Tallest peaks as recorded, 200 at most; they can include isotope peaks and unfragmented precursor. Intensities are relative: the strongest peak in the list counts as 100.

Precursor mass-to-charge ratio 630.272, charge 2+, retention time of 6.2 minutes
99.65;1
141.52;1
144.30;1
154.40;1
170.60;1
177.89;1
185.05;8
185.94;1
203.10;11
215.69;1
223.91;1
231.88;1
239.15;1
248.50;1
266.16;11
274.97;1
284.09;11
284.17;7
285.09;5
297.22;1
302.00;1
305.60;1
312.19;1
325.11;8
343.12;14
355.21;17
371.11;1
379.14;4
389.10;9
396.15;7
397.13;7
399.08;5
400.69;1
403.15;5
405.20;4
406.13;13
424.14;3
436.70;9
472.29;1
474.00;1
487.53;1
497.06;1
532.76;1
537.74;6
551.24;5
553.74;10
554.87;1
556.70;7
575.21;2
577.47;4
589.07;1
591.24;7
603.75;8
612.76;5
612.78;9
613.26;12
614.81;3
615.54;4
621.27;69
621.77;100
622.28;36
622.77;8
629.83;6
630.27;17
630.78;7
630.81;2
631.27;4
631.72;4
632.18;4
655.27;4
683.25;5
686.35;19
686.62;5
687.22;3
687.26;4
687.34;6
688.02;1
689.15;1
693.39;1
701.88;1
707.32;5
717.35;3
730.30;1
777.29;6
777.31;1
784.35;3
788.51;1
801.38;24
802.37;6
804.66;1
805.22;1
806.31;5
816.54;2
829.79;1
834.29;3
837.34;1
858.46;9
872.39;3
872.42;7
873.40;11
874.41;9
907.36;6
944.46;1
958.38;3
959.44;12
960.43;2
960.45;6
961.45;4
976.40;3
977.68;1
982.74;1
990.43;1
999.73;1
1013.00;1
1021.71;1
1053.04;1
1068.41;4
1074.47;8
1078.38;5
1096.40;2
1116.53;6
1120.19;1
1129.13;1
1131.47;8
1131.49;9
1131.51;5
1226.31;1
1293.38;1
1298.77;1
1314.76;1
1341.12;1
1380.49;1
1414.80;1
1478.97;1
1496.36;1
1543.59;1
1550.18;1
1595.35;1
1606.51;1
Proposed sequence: QGDSADETTAHK
Certainty: 99%
Modified residues: none
Calculated monoisotopic mass: 1258.5426 Da
Matched intensity: 44%
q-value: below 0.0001
Species: Homo sapiens
Interpreted peaks:
203.10	int(TT)
266.16	y2-H2O+
284.09	b3-NH3+
284.17	y2+
355.21	y3+
537.74	y10++
621.27	precursor-H2O++
621.77	precursor-NH3++
686.35	y6+
784.35	y7-NH3+
801.38	y7+
872.42	y8+
958.38	b10-H2O+
959.44	y9+
960.45	y9+ isotope
961.45	y9+ 2nd isotope
976.40	b10+
1074.47	y10+
1131.49	y11+

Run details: Biological source: Homo sapiens. Tissue ground under liquid nitrogen, lysed, TCA precipitated, trypsin digested; phosphopeptides enriched by IMAC; nanoElute reversed-phase gradient, timsTOF Pro in PASEF mode. Sample conditions: material: esophagogastric junction tissue. Enzyme: trypsin.